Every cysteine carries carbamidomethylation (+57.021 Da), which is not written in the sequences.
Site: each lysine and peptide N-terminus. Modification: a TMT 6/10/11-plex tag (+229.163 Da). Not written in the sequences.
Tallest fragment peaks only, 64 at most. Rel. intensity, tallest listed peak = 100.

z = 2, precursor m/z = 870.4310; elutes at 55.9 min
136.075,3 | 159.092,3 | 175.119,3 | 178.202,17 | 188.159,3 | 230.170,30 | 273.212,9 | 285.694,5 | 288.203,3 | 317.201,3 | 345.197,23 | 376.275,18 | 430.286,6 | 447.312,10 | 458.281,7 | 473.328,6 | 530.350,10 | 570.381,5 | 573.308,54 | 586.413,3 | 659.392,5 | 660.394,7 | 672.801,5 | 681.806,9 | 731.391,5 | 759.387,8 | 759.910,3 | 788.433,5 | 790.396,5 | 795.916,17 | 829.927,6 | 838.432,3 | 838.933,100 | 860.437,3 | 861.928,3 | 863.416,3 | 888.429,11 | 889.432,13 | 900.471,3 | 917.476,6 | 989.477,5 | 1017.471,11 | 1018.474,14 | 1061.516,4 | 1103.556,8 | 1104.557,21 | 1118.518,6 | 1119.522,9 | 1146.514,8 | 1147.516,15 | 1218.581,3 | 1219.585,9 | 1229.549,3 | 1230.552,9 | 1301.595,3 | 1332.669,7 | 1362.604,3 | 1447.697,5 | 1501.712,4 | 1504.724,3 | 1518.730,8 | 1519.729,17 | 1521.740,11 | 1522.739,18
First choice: DLDWEEEM(ox)AK
Estimated probability: 0.99
Formula: C70[13C]8H120N14[15N]2O26S | Backbone bonds with an ion: 9 of 9 | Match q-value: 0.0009 | Protein: Acyl-CoA synthetase short-chain family member 3, mitochondrial (Acss3, Q14DH7) | Protein's organism: Mus musculus
Annotation: 376.275 y1 | 447.312 y2 | 345.197 b1 | 458.281 b2 | 573.308 b3 | 759.387 b4 | 888.429 b5 | 1017.471 b6 | 1146.514 b7 | 530.350 y3-CH4SO | 659.392 y4-CH4SO | 788.433 y5-CH4SO | 917.476 y6-CH4SO | 1103.556 y7-CH4SO | 1218.581 y8-CH4SO | 1229.549 b8-CH4SO | 317.201 a1 | 430.286 a2 | 731.391 a4 | 860.437 a5 | 989.477 a6 | 1118.518 a7 | 838.432 prec-CH4SO(2+) | 159.092 immonium W | 230.170 intact tag | 1018.474 b6+i

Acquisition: Derived from Mus musculus. Conditions of this sample: run type: fraction series; material: liver; genotype: Hlcs floxed; time: 24 h fasted; tmt mix: eGFP-injected control and iCre-injected Hlcs liver knockout; fraction: 24. Cleaved with trypsin. The fragmentation method was HCD, and the measurements were made on Orbitrap Fusion Lumos.